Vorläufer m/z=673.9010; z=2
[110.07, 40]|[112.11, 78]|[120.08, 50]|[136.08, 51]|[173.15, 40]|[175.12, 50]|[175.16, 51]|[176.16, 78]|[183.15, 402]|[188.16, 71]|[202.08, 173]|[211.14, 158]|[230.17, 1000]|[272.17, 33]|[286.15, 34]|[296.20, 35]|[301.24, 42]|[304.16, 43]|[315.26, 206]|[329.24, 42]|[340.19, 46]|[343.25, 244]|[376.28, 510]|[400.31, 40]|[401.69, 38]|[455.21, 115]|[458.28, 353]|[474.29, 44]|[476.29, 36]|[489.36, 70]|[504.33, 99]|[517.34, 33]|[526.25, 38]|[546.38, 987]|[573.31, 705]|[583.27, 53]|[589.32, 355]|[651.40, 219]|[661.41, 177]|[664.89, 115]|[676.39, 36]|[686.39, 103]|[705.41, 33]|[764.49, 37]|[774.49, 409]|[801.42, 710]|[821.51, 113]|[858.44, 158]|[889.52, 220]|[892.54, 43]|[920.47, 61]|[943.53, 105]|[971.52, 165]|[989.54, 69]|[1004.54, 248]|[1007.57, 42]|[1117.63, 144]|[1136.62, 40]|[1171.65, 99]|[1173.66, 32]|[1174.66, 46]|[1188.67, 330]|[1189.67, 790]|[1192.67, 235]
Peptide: (tmt)-IDDLN(deam)GLK(tmt) - near certain
Backbone bonds with an ion: 7 of 7
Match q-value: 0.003
Protein match: DNA-directed RNA polymerase subunit beta' (rpoC, A0A411DI51)
Protein positions: 1381-1388
Measured neutral mass: 1345.787 Da
Residues the ladder does not order: none
Explained peaks: tag ion (230.17); a1 (315.26); b1 (343.25); y1 (376.28); b2 (458.28); y2 (489.36); y3 (546.38); b3 (573.31); y4 (661.41); precursor-H2O++ (664.89); b4 (686.39); y5 (774.49); b5 (801.42); b6 (858.44); y6 (889.52); a7 (943.53); b7 (971.52); y7 (1004.54)

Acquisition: This one is from Chryseobacterium sp. P567. Sample conditions: strain: WX1; material: cells; time: 24 h; medium: doxycycline degradation medium. Digestion of the proteins employed trypsin. The instrument in this experiment was Orbitrap Exploris 480; ions were fragmented by HCD.